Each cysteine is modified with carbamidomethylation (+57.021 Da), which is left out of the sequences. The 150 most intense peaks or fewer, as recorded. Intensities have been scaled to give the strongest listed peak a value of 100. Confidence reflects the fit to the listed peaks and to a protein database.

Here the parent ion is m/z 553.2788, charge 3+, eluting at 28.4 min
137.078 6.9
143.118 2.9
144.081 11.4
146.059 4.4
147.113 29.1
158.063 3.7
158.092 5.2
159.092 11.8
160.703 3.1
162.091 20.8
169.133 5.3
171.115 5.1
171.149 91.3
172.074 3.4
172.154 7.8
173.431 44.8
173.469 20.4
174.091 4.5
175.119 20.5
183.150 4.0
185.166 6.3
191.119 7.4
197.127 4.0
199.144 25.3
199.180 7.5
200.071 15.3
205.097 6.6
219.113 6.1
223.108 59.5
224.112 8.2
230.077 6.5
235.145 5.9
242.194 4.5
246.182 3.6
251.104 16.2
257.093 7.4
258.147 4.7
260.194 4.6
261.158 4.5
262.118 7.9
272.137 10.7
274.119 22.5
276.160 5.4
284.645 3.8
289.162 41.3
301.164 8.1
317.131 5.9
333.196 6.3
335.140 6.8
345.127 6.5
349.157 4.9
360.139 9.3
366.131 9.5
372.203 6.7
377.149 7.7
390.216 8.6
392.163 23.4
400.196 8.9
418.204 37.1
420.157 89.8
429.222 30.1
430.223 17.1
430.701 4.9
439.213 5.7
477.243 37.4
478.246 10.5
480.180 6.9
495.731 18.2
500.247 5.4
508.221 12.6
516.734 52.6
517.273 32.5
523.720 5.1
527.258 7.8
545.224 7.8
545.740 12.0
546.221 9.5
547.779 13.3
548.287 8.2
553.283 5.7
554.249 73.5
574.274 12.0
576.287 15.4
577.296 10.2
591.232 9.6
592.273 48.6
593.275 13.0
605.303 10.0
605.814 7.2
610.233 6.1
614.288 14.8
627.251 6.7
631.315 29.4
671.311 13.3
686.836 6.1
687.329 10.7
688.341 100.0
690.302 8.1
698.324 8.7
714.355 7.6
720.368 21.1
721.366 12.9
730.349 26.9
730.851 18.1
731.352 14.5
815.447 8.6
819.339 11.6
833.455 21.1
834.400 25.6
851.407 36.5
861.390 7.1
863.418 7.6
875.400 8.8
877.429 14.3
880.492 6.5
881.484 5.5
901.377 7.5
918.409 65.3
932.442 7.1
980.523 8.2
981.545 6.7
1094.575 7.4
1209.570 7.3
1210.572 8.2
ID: VVSYDNFIKN(deam)SGWK
Conf.: almost certain
Modified residues: deamidation on N10 | Error: -0.1 ppm | Bond coverage: 12 of 13 | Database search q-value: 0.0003 | Protein: Ribosome-binding ATPase YchF (ychF, D5RB30) | Protein positions: 322-335 | Taxon: Fusobacterium nucleatum | Residues whose order the peaks leave open: none
Matched peaks: 147.113 [y(1)], 159.092 [immonium W], 171.149 [a(2)], 172.154 [a(2) isotope], 199.144 [b(2)], 333.196 [y(2)], 366.131 [internal SYD], 372.203 [y(3)-H2O], 377.149 [internal DNF], 390.216 [y(3)], 477.243 [y(4)], 478.246 [y(4) isotope], 547.779 [y(9)++], 553.283 [precursor+++], 574.274 [y(5)-H2O], 592.273 [y(5)], 593.275 [y(5) isotope], 605.303 [y(10)++], 686.836 [y(11)++], 720.368 [y(6)], 721.366 [y(6) isotope], 730.349 [y(12)++], 730.851 [y(12)++ isotope], 731.352 [y(12)++ 2nd isotope], 815.447 [y(7)-H2O], 833.455 [y(7)], 980.523 [y(8)], 1094.575 [y(9)], 1209.570 [y(10)], 1210.572 [y(10) isotope]

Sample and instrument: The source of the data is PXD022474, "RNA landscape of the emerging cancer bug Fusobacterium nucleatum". The sample analysed here came from Fusobacterium nucleatum subsp. nucleatum ATCC 23726. Recorded for this sample: strain: ATCC 23726. The sample was digested using trypsin. Spectra were recorded on Orbitrap Fusion using HCD fragmentation.